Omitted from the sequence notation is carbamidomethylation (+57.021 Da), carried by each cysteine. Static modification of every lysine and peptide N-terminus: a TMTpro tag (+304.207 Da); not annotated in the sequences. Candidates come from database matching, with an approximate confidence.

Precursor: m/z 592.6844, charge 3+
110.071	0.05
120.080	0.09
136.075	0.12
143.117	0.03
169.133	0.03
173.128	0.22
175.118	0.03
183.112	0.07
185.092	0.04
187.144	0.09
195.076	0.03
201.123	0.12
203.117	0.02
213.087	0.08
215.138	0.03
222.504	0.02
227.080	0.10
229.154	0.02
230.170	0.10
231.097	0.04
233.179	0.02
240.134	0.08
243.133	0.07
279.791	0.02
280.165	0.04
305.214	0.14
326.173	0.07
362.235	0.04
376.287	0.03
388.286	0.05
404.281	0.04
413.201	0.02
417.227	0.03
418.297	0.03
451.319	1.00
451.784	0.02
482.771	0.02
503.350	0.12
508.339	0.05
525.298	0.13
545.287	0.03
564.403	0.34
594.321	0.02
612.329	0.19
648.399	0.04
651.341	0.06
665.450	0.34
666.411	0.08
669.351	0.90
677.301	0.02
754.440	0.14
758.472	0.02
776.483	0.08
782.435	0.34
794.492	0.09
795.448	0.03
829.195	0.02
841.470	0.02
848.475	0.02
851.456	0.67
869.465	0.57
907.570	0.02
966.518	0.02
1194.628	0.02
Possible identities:
* GYSGISLETLK (0.99)
Modified residues: only the fixed ones; Elemental formula: C68[13C]14H136N14[15N]4O24; Theoretical neutral mass: 1775.0326 Da; Intensity explained: 81%; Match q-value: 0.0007; Source protein: Histidine ammonia-lyase (Hal, P21213); Residues: 221-231; Observed mass: 1775.031 Da; Order taken from the database: none
Marked peaks:
110.071	0.05 unassigned
120.080	0.09 unassigned
136.075	0.12 imm(Y)
143.117	0.03 unassigned
169.133	0.03 unassigned
173.128	0.22 int. IS-CO
175.118	0.03 unassigned
183.112	0.07 int. IS-H2O
185.092	0.04 unassigned
187.144	0.09 int. TL-CO
195.076	0.03 unassigned
201.123	0.12 int. IS
203.117	0.02 unassigned
213.087	0.08 int. ET-H2O
215.138	0.03 int. TL
222.504	0.02 unassigned
227.080	0.10 unassigned
229.154	0.02 unassigned
230.170	0.10 unassigned
231.097	0.04 int. ET
233.179	0.02 unassigned
240.134	0.08 unassigned
243.133	0.07 int. LE
279.791	0.02 unassigned
280.165	0.04 unassigned
305.214	0.14 whole tag
326.173	0.07 unassigned
362.235	0.04 b1
376.287	0.03 unassigned
388.286	0.05 unassigned
404.281	0.04 unassigned
413.201	0.02 unassigned
417.227	0.03 unassigned
418.297	0.03 unassigned
451.319	1.00 y1
451.784	0.02 unassigned
482.771	0.02 unassigned
503.350	0.12 unassigned
508.339	0.05 unassigned
525.298	0.13 b2
545.287	0.03 unassigned
564.403	0.34 y2
594.321	0.02 b3-H2O
612.329	0.19 b3
648.399	0.04 unassigned
651.341	0.06 b4-H2O
665.450	0.34 y3
666.411	0.08 unassigned
669.351	0.90 b4
677.301	0.02 unassigned
754.440	0.14 a5
758.472	0.02 unassigned
776.483	0.08 y4-H2O
782.435	0.34 b5
794.492	0.09 y4
795.448	0.03 unassigned
829.195	0.02 unassigned
841.470	0.02 a6
848.475	0.02 unassigned
851.456	0.67 b6-H2O
869.465	0.57 b6
907.570	0.02 y5
966.518	0.02 unassigned
1194.628	0.02 b9-H2O

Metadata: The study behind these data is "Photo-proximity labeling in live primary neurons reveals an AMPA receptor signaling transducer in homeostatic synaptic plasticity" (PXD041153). Organism: Rattus norvegicus. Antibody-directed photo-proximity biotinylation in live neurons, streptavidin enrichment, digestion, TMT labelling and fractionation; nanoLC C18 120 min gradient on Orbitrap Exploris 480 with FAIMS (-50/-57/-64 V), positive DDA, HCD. Conditions of this sample: material: primary neurons. Digest: trypsin. Instrument = Orbitrap Exploris 480. Note that fragments of known charge are reported as if singly charged.